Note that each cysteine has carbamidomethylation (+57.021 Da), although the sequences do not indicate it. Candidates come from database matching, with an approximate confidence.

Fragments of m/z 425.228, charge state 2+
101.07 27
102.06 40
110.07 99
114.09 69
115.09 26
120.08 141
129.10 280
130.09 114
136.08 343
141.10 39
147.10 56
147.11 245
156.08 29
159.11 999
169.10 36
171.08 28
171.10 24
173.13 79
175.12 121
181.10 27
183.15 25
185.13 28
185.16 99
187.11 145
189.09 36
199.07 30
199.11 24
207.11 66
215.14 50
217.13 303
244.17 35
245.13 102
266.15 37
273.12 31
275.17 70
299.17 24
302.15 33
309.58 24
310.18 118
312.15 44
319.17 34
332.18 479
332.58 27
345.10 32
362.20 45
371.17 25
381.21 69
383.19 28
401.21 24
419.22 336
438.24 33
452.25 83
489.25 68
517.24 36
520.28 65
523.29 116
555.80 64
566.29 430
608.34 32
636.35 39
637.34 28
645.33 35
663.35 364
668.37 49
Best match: SVPFGSGAK (firm, 99%)
Mods: none
Formula: C38H60N10O12
Bonds covered: 6 of 8
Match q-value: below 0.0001
Species: Chlamydomonas reinhardtii
Residues whose order the peaks leave open: S1-V2, G7-A8
Labelled peaks: 120.08 (imm(F)) | 129.10 (y1-H2O) | 130.09 (y1-NH3) | 147.11 (y1) | 159.11 (a2) | 169.10 (b2-H2O) | 187.11 (b2) | 217.13 (int. PF-CO) | 245.13 (int. PF) | 266.15 (b3-H2O) | 273.12 (int. GSGA) | 275.17 (y3) | 302.15 (int. PFG) | 332.18 (y7^2) | 362.20 (y4) | 401.21 (y5-H2O) | 419.22 (y5) | 517.24 (int. PFGSGA) | 566.29 (y6) | 645.33 (y7-H2O) | 663.35 (y7)

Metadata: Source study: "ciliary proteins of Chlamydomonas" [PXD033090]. The sample was sourced from Chlamydomonas reinhardtii. Conditions of this sample: strain: 21gr (CC-1690, mt+); genotype: wild type; material: cilia. The proteins were cleaved with trypsin. Data were collected with HCD fragmentation on Q Exactive HF.